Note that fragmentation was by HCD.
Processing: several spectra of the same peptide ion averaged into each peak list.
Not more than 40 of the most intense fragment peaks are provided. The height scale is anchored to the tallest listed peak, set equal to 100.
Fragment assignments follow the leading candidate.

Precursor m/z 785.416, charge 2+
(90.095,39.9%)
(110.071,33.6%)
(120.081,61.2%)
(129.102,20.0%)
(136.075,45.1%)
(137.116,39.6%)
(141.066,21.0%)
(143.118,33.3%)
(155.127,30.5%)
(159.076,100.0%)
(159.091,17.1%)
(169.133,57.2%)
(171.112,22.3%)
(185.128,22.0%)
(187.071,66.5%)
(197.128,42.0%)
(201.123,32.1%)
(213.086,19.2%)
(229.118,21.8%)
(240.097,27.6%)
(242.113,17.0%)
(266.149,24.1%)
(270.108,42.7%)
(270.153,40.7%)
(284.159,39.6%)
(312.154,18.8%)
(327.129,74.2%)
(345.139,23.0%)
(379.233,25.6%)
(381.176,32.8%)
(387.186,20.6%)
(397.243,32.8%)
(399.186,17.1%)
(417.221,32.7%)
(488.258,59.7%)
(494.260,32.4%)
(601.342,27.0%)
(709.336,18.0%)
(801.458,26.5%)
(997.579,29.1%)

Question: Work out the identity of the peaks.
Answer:
| m/z | ion |
|---|---|
| 120.081 | immonium F |
| 137.116 | y1-H2O |
| 143.118 | internal-GI-CO |
| 155.127 | y1 |
| 159.076 | a2 |
| 169.133 | internal-PV-CO |
| 171.112 | internal-GI |
| 185.128 | internal-IA |
| 187.071 | b2 |
| 197.128 | internal-PV |
| 201.123 | internal-SL |
| 213.086 | internal-DP |
| 229.118 | internal-ID |
| 266.149 | internal-PVS-H2O |
| 270.108 | b3-H2O |
| 270.153 | y2 |
| 284.159 | internal-PVS |
| 312.154 | internal-DPV |
| 327.129 | b4-H2O |
| 345.139 | b4 |
| 387.186 | internal-TGID |
| 397.243 | internal-PVSL |
| 399.186 | internal-DPVS |
| 417.221 | y3 |
| 488.258 | y4 |
| 601.342 | y5 |
| 801.458 | y7 |
| 997.579 | y9 |

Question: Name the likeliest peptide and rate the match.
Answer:
1. DATGIDPVSLIAFDK(+8.01) (confident, 99%)

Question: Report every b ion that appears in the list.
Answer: b2 and b4.

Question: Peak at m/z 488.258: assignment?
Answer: The identity of the m/z 488.258 peak is y4: the last 4 residues (AFDK), charge 1+.

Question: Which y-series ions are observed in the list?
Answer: y1, y2, y3, y4, y5, y7 and y9.

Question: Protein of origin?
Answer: Large ribosomal subunit protein uL4 (rplD, P60723), residues 171 to 185.